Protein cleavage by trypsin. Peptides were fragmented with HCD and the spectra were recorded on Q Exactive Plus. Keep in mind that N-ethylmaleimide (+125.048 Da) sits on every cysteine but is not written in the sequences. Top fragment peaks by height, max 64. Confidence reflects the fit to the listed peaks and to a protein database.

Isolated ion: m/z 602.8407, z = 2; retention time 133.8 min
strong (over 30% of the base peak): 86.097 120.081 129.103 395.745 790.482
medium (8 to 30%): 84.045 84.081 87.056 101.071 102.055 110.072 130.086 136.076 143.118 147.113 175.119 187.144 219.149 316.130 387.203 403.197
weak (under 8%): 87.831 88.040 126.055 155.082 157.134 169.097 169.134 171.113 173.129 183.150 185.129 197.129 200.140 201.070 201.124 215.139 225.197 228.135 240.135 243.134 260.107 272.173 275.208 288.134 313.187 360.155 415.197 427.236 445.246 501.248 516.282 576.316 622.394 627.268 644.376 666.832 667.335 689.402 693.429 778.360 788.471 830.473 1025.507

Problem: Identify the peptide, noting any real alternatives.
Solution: (pyro)-QGFVPAAYIKK
Confidence: 0.99

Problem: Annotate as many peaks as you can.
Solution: 84.05 = a1, 84.08 = immonium K-NH3, 86.10 = immonium L/I, 101.07 = immonium Q, 120.08 = immonium F, 129.10 = y1-H2O, 130.09 = y1-NH3, 136.08 = immonium Y, 147.11 = y1, 169.10 = int PA, 169.13 = int VP-CO, 197.13 = int VP, 240.14 = int PAA, 275.21 = y2, 288.13 = a3, 316.13 = b3, 387.20 = a4, 395.75 = y7²⁺, 403.20 = int PAAY, 415.20 = b4, 516.28 = int PAAYI, 622.39 = y5, 644.38 = int PAAYIK, 693.43 = y6, 790.48 = y7

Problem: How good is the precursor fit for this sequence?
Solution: Computed m/z 602.8399, giving +1.4 ppm error.

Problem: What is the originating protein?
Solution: Spectrin alpha chain (alpha-Spec, P13395), residues 1016 to 1026.

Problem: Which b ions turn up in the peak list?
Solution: b3 and b4.

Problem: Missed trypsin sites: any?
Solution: 1 altogether: after K10.